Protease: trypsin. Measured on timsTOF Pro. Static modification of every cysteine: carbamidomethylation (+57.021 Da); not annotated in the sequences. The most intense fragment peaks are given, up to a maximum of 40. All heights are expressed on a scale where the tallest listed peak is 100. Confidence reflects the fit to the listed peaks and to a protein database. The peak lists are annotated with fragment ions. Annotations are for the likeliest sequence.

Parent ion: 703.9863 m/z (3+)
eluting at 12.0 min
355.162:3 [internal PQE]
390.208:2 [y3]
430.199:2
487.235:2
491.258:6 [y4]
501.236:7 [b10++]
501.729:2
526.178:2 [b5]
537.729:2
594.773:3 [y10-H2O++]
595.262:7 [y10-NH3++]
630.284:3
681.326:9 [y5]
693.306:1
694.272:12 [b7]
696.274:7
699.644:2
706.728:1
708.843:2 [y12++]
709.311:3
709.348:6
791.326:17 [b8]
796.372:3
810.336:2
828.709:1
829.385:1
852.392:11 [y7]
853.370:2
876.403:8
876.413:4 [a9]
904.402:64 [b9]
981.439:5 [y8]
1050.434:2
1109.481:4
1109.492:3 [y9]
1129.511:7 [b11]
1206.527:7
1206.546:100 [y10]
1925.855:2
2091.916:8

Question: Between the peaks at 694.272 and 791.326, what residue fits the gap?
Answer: The distance between the peaks is 97.054, which fits the residue mass of proline (P), 97.053.

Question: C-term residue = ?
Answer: Arginine, i.e. R.

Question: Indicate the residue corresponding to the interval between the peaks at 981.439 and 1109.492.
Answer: The gap is 128.053, which matches glutamine (Q), residue mass 128.059.

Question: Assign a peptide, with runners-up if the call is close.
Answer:
1) GCNHGPAPIPQEGNW[Trp->Kynurenin]TQSR, fairly confident

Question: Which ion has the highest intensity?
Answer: Peak at m/z 1206.546, assigned y10: the last 10 residues (PQEGNWTQSR), charge 1+.